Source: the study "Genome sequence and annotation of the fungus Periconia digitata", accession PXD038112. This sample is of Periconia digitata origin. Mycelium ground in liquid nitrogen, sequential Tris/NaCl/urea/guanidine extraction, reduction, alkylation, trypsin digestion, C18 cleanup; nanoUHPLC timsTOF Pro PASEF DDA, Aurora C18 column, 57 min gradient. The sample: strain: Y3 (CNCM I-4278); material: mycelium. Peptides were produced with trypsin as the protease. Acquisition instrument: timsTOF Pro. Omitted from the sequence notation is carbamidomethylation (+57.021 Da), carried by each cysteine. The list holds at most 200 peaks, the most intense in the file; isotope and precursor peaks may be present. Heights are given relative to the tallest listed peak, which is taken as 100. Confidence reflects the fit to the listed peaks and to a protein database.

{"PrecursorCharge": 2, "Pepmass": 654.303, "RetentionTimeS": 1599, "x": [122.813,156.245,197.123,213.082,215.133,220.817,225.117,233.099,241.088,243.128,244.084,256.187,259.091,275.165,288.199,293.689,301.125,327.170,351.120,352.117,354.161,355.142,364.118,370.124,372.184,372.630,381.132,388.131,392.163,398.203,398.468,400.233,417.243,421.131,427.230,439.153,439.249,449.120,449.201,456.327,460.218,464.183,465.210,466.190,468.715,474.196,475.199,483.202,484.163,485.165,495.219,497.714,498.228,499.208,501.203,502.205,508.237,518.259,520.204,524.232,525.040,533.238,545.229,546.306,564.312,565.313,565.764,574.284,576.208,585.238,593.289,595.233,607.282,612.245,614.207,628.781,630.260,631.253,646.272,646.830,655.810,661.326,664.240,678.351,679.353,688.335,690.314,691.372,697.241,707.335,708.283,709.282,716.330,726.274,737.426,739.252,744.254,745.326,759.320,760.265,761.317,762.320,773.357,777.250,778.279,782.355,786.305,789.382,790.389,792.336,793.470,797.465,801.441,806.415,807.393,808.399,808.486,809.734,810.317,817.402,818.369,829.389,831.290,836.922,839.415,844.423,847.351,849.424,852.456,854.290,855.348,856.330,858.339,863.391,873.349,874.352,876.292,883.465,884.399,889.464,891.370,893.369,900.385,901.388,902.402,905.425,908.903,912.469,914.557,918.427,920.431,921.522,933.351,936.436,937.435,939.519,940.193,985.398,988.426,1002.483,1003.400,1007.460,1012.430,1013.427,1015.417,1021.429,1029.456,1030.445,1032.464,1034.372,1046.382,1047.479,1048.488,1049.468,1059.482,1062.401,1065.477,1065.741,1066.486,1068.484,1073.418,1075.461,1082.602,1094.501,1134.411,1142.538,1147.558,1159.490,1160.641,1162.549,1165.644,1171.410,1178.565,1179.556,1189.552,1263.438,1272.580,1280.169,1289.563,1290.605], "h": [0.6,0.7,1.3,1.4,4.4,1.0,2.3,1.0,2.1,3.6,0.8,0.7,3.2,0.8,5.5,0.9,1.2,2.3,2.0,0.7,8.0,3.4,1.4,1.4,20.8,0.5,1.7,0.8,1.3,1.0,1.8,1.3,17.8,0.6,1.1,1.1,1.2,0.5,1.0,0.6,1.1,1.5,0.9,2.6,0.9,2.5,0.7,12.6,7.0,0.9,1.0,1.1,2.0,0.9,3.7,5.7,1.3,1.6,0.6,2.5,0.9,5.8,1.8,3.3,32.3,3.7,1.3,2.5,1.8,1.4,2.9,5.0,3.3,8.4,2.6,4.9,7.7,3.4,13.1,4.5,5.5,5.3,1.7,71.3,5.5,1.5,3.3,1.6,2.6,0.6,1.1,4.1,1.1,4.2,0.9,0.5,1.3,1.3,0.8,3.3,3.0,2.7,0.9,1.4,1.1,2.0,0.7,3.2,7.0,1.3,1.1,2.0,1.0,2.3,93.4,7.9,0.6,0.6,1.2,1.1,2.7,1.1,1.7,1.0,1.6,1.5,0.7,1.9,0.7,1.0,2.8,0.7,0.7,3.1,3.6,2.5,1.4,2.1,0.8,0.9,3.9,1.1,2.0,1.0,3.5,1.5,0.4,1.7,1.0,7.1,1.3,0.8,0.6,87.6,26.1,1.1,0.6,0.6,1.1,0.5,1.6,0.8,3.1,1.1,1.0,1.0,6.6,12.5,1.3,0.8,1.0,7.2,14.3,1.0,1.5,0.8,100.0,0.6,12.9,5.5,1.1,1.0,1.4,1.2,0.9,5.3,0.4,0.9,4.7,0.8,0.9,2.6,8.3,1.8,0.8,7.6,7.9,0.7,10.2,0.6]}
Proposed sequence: ELEEENFELR 99%
Bonds covered: 8 of 9
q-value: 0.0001
Protein's organism: Periconia digitata
Precursor neutral mass: 1306.591 Da
Order not shown by the fragments: L9-R10
Assignments: b2 (243.13); internal EE (259.09); y2 (288.20); b3-H2O (354.16); internal EEE-H2O (370.12); internal EEE (388.13); y3 (417.24); y7^2 (468.72); b4-H2O (483.20); internal EENF (520.20); y8-H2O^2 (524.23); y8^2 (533.24); y4-H2O (546.31); y4 (564.31); y4 M+1 (565.31); b5-H2O (612.25); b5 (630.26); y5-NH3 (661.33); y5 (678.35); y5 M+1 (679.35); y6-H2O (789.38); y6 (807.39); y6 M+1 (808.40); b7-H2O (873.35); b7-H2O M+1 (874.35); b7 (891.37); y7-H2O (918.43); y7 (936.44); y7 M+1 (937.44); b8-NH3 (1003.40); y8-H2O (1047.48); y8 (1065.48); y8 M+1 (1066.49); y9 (1178.57)